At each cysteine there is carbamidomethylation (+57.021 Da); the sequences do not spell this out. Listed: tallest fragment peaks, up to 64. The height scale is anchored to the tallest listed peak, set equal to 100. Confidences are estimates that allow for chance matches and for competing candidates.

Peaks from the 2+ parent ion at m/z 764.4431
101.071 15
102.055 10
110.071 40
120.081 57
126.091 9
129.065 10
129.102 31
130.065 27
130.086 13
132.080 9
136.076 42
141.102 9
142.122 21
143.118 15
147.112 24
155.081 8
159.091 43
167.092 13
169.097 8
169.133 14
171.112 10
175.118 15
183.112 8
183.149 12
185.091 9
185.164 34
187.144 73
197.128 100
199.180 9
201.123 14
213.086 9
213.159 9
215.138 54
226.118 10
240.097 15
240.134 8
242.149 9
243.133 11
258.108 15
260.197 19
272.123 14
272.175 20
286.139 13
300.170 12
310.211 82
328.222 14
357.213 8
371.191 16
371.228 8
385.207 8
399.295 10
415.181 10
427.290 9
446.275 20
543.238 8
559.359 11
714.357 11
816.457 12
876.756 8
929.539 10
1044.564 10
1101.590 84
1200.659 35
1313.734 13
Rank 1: ITLVGDIEQLWLK - 99%
Modified residues: none; Chemical formula: C72H118N16O20; Mass error: +0.5 ppm; Protein: Bm6858 (Bma-mrps-25.1, A0A0J9Y3F8); Order not fixed by the main ion series: I1-T2, E8-Q9
Explained peaks: 147.112 y1, 260.197 y2, 446.275 y3, 559.359 y4, 816.457 y6, 929.539 y7, 1044.564 y8, 1101.590 y9, 1200.659 y10, 1313.734 y11, 215.138 b2, 328.222 b3, 427.290 b4, 129.102 y1-H2O, 130.086 y1-NH3, 197.128 b2-H2O, 310.211 b3-H2O, 187.144 a2, 399.295 a4, 185.164 internal LV-CO, 213.159 internal LV, 240.097 internal EQ-H2O, 242.149 internal QL, 243.133 internal IE, 258.108 internal EQ, 272.123 internal VGD, 272.175 internal LW-CO, 286.139 internal GDI, 300.170 internal LW, 371.191 internal IEQ, 371.228 internal TLVG, 385.207 internal LVGD, 415.181 internal GDIE, 101.071 immonium Q, 102.055 immonium E, 159.091 immonium W

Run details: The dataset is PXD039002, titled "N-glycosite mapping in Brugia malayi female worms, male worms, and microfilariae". The sample was obtained from Brugia malayi. The study maps N-linked glycosylation sites across the proteome of the filarial parasite Brugia malayi at three host stages: adult female worms, adult male worms and microfilariae. Tryptic peptides were deglycosylated with PNGase F in 18O water, either without enrichment (total) or after Fbs1-GYR enrichment of N-glycopeptides. Each stage sample was a pooled lysate analysed in technical triplicate. Sample conditions: material: microfilariae; time: microfilariae; treatment: PNGase F deglycosylation in 18O water; extract: total tryptic peptides (no enrichment). Digestion protease: trypsin. Peptides were fragmented with HCD and the spectra were recorded on Q Exactive.